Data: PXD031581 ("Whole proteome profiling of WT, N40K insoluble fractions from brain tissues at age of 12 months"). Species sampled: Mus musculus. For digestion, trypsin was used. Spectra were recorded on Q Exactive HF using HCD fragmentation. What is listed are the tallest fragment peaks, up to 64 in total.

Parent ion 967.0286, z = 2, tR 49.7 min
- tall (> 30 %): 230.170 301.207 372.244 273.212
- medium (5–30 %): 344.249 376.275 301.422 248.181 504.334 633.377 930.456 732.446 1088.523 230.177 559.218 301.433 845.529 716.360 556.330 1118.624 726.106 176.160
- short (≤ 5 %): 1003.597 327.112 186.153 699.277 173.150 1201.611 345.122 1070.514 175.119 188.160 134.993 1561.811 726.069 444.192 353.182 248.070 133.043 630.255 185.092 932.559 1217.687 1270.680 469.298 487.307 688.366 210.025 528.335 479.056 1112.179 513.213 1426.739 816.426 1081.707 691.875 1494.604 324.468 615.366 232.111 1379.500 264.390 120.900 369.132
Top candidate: (tmt)-AAPSC(cam)VDASIVEQK(tmt) [confident]
Molecular formula: C77[13C]8H143N19[15N]2O27S; Calculated mass: 1932.0392 Da; Precursor mass error: +1.8 ppm; Organism: Mus musculus; Neutral mass: 1932.043 Da
Labelled peaks: y1 at 376.275 | y2 at 504.334 | y3 at 633.377 | y4 at 732.446 | y5 at 845.529 | y6 at 932.559 | y7 at 1003.597 | y8 at 1118.624 | y9 at 1217.687 | y12 at 1561.811 | b1 at 301.207 | b2 at 372.244 | b3 at 469.298 | b4 at 556.330 | b5 at 716.360 | b7 at 930.456 | b9 at 1088.523 | b10 at 1201.611 | y2-NH3 at 487.307 | y3-H2O at 615.366 | b9-H2O at 1070.514 | a1 at 273.212 | a2 at 344.249 | a4 at 528.335 | a5 at 688.366 | int(PS) at 185.092 | int(SC(cam)) at 248.070 | int(PSC(cam)-H2O) at 327.112 | int(PSC(cam)) at 345.122 | int(PSC(cam)V) at 444.192 | int(PSC(cam)VD) at 559.218 | int(PSC(cam)VDA) at 630.255 | imm C(cam) at 133.043 | intact tag at 230.170